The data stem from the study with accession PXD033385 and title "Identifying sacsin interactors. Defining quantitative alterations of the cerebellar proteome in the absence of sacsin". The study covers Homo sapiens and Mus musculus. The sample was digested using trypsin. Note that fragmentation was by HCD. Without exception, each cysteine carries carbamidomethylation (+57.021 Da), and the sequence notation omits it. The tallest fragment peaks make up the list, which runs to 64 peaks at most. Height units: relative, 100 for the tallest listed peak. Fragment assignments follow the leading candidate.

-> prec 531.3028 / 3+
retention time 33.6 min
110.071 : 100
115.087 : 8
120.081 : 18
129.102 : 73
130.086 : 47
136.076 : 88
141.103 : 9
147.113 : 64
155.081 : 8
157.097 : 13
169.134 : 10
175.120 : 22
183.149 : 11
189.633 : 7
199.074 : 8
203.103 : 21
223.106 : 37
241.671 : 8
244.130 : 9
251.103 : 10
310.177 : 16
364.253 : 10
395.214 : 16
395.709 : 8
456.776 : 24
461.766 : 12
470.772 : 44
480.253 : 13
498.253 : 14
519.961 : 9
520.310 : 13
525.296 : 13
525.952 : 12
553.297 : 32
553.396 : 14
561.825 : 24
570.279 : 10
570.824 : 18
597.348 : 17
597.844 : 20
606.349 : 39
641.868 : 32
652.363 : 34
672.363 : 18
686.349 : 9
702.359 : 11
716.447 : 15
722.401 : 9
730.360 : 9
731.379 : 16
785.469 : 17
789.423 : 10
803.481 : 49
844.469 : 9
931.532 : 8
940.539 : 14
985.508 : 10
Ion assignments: 110.071: immonium H, 136.076: immonium Y, 129.102: y1-H2O, 147.113: y1, 803.481: b7, 130.086: y1-NH3, 470.772: b8++, 606.349: b11++, 223.106: internal YS-CO, 652.363: y6, 553.297: y5, 641.868: b12++, 561.825: b10-H2O++, 597.844: b11-H2O++ isotope, 570.824: b10++, 785.469: b7-H2O, 597.348: b11-H2O++, 310.177: y2, 395.214: y7++, 716.447: b6, 940.539: b8, 520.310: b9++, 525.296: precursor-H2O+++, 461.766: b8-H2O++, 789.423: y7, 251.103: internal YS, 244.130: internal TAA
Sequences that fit:
1) LRGLIYSHVTAAYK [very high, 99%]
PTMs: none
Theoretical neutral mass: 1590.8882 Da
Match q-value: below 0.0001